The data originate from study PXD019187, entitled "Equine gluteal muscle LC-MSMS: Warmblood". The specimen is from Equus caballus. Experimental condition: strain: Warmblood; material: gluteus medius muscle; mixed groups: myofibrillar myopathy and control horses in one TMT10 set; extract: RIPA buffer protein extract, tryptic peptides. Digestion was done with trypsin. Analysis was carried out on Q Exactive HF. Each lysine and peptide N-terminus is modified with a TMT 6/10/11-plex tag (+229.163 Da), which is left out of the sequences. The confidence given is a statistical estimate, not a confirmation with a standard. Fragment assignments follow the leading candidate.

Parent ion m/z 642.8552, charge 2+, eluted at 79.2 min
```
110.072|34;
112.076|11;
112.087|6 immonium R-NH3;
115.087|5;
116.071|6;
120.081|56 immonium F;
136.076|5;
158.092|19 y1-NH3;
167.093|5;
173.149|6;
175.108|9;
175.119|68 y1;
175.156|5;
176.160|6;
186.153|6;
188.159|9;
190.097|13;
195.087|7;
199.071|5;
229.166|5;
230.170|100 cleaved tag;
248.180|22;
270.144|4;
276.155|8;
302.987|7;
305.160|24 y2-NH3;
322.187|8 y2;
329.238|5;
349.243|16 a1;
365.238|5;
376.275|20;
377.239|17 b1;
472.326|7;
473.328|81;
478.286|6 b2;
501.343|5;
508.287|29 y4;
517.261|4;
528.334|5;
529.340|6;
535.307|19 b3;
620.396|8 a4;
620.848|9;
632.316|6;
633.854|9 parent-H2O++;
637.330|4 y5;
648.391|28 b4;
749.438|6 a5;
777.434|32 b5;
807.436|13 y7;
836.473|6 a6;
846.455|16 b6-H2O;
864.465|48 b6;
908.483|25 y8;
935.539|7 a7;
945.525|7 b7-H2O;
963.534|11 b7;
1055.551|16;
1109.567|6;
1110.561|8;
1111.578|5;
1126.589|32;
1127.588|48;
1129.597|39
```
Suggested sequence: FTGLESVFR (99%)
Precursor mass error: -9.2 ppm
Explained intensity: 55%
Bonds covered: 8 of 8
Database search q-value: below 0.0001
Neutral mass: 1283.696 Da